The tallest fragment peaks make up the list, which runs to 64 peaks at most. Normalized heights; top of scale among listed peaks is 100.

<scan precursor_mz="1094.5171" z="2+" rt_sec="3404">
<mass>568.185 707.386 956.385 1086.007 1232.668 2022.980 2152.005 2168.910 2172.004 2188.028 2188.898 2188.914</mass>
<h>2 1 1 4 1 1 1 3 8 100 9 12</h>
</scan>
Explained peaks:
2188.028,prec
1086.007,prec-NH3(2+)
568.185,y4
956.385,y8
1232.668,b12
2022.980,b19
Interpretation: LSHPALSTPLSQSTSLNQC[Carbamidomethyl]M[Oxidation]
Match confidence: 0.60
Measured neutral mass: 2187.020 Da

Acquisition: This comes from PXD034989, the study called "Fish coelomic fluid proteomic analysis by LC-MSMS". The proteins underwent trypsin digestion. Data acquired on timsTOF Pro.